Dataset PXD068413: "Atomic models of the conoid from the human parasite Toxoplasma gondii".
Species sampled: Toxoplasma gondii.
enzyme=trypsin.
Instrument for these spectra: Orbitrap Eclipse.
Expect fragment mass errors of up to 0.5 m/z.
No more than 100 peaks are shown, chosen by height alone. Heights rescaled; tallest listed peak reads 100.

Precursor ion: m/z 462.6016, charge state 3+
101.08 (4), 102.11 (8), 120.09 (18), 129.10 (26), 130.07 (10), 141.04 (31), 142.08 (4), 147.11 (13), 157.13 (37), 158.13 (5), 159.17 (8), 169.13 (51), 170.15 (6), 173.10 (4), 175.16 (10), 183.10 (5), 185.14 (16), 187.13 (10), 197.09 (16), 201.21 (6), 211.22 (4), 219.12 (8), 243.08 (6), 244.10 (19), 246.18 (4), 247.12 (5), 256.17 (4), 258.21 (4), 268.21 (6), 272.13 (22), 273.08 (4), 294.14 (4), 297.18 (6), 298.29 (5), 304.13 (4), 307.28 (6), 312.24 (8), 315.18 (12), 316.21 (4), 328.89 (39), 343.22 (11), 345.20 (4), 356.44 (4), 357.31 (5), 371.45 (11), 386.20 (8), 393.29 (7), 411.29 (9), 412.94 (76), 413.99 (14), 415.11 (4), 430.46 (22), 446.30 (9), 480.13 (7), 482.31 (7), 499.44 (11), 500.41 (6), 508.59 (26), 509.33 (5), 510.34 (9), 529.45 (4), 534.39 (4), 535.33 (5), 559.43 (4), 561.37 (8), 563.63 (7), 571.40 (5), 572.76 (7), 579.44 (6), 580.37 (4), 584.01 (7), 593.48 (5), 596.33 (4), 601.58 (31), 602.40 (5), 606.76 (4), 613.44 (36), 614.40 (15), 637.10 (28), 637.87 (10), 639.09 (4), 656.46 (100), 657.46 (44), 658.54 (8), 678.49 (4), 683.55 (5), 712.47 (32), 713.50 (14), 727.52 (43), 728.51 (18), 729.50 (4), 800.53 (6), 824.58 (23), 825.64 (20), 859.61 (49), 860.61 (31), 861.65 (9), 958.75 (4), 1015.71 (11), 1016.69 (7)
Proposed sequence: LAGEGVFVNKVPR
P(correct): 0.99
Modifications: none | Elemental formula: C63H104N18O17 | Error: +0.2 ppm | Intensity explained: 35% | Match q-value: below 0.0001 | From protein: Uncharacterized protein (TGME49_225690, S8G5U5) | Species: Toxoplasma gondii | Order not shown by the fragments: G3-G5, N9-V11
Labelled peaks: 120.09 immonium F, 157.13 a2 or y1-H2O, 175.16 y1, 185.14 b2, 272.13 y2, 328.89 b7-H2O++, 343.22 a4, 430.46 y7++, 482.31 y4-NH3, 499.44 y4 or b10-H2O++, 508.59 y9++ or b10++, 509.33 b6-H2O, 596.33 y5-NH3, 601.58 y11++, 613.44 y5, 614.40 y5 iso1, 637.10 y12++, 712.47 y6, 713.50 y6 iso1, 859.61 y7, 860.61 y7 iso1, 958.75 y8, 1015.71 y9 or b10